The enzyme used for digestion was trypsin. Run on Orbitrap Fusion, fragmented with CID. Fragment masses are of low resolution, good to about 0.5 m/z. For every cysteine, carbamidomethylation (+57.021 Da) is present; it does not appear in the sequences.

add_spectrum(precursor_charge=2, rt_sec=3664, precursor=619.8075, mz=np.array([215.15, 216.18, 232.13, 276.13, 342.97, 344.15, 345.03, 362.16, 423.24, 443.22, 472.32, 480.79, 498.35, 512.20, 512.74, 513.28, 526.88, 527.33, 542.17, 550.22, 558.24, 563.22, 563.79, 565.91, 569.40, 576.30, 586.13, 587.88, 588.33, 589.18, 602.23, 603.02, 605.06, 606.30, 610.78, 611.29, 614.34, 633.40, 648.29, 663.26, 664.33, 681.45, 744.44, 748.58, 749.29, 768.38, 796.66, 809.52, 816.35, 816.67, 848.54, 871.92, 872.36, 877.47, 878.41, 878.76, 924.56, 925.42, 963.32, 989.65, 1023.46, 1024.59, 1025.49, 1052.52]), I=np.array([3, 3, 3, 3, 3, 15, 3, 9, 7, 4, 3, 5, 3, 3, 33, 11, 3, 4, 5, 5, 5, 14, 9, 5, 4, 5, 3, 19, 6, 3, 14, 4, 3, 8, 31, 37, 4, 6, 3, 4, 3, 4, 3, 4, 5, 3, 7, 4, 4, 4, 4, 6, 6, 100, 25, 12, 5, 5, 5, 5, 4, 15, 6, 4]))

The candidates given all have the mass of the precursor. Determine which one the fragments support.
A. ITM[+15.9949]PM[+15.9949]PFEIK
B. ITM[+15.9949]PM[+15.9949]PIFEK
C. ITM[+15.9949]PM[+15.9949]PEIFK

Answer: B, ITM[+15.9949]PM[+15.9949]PIFEK.

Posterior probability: 0.99
Matched peaks: 215.15 is b2, 276.13 is y2, 344.15 is b3-H2O, 362.16 is b3, 423.24 is y3, 512.74 is y8^2, 563.22 is y9^2, 588.33 is b5-H2O, 606.30 is b5, 611.29 is precursor-H2O^2, 633.40 is y5, 816.35 is b7, 877.47 is y7, 878.41 is y7 13C, 1024.59 is y8, 1025.49 is y8 13C